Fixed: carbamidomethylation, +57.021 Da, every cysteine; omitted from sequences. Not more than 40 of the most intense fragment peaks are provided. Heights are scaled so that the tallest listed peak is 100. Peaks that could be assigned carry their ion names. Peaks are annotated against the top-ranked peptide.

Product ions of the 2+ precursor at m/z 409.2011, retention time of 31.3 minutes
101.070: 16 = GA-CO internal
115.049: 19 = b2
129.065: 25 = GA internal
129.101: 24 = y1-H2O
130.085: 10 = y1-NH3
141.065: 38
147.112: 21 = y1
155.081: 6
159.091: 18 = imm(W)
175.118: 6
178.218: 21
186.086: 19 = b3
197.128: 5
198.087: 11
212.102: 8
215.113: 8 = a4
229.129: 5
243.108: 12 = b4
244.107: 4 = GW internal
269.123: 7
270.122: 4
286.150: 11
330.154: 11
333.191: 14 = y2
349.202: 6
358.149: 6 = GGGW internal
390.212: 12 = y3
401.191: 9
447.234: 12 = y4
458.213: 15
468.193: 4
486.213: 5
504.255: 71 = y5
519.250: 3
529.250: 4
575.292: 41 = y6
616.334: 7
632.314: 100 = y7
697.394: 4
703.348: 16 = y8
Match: GGAGAGGGWK [near certain, 99%]
Calculated mass: 816.3879 Da
Error: -0.2 ppm
Share of listed intensity explained: 70%
Bond coverage: 8 of 9
Protein match: Golgi apparatus protein 1 (GLG1, Q92896)
Location: 102-111
Species: Homo sapiens
Measured neutral mass: 816.388 Da
Order taken from the database: none

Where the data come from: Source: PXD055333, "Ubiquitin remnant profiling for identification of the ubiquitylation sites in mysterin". The sample was taken from Homo sapiens. Sample conditions: strain: HEK293T; material: cells; genotype: mysterin RING finger and ATPase mutant (H4014N/K2426A/K2775A) overexpression; extract: K-ε-GG ubiquitin remnant peptide enrichment. Protease for the digest: trypsin. The instrument in this experiment was Orbitrap Fusion Lumos; ions were fragmented by HCD.